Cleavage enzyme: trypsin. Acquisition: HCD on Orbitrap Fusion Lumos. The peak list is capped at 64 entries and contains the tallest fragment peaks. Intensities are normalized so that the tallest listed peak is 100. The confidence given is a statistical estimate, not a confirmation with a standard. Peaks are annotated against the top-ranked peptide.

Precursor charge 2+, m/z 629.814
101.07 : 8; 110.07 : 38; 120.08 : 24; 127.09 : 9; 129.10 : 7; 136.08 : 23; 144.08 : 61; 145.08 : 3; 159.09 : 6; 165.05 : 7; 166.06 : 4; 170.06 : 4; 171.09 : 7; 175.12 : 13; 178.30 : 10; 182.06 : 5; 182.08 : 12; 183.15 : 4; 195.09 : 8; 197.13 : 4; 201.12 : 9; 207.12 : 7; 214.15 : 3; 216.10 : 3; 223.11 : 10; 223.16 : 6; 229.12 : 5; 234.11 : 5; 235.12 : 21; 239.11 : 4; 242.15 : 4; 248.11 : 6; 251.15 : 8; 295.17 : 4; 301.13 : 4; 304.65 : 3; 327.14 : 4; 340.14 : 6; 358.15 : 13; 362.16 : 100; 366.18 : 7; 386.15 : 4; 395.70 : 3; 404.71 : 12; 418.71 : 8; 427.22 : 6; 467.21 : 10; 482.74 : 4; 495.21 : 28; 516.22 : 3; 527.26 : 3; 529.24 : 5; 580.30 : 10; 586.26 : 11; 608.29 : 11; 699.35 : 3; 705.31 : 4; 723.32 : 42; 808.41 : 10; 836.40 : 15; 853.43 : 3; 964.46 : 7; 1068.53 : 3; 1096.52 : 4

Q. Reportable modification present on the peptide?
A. No.

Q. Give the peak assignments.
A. 101.07 -> immonium Q, 110.07 -> immonium H, 136.08 -> immonium Y, 182.08 -> y1, 195.09 -> b2, 201.12 -> ID-28 internal, 214.15 -> IQ-28 internal, 223.16 -> HI-28 internal, 229.12 -> ID internal, 242.15 -> IQ internal, 251.15 -> HI internal, 295.17 -> y2, 301.13 -> YH internal, 304.65 -> b5^2, 340.14 -> b3-18, 358.15 -> b3, 362.16 -> b6^2, 366.18 -> HID internal, 418.71 -> b7^2, 467.21 -> a4, 482.74 -> b8^2, 495.21 -> b4, 529.24 -> YHID internal, 580.30 -> a5, 608.29 -> b5, 705.31 -> b6-18, 723.32 -> b6, 808.41 -> a7, 836.40 -> b7, 964.46 -> b8

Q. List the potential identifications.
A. HGYHIDIQLY
Match confidence: firm, 99%

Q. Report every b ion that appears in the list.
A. b2, b3, b4, b5, b6, b7 and b8.

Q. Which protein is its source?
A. Uncharacterized protein (O3P69_011594, A0AAW0T7K5), residues 178 to 187.